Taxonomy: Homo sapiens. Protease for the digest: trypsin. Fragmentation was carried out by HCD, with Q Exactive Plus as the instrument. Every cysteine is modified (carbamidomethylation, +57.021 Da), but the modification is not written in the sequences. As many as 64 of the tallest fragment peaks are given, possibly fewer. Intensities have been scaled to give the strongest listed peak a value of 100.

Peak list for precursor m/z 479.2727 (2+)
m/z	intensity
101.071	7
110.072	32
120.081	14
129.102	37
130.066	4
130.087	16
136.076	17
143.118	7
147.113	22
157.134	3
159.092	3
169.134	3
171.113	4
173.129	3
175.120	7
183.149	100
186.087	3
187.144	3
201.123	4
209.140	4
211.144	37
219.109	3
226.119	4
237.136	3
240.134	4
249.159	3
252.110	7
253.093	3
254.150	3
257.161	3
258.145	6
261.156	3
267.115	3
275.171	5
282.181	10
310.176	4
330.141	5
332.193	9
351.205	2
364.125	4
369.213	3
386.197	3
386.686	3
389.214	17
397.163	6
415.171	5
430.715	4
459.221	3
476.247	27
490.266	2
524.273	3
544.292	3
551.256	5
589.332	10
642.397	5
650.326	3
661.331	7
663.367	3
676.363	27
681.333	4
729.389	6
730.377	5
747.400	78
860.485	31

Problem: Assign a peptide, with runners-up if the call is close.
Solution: PLASLSGGQK, high, 99%

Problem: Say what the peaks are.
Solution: 147.113: y1 | 275.171: y2 | 332.193: y3 | 389.214: y4 | 476.247: y5 | 589.332: y6 | 676.363: y7 | 747.400: y8 | 860.485: y9 | 211.144: b2 | 282.181: b3 | 369.213: b4 | 129.102: y1-H2O | 130.087: y1-NH3 | 257.161: y2-H2O | 258.145: y2-NH3 | 459.221: y5-NH3 | 729.389: y8-H2O | 730.377: y8-NH3 | 351.205: b4-H2O | 183.149: a2 | 173.129: int(SL-CO) | 186.087: int(GQ) | 201.123: int(SL) | 330.141: int(SGGQ) | 101.071: imm. Q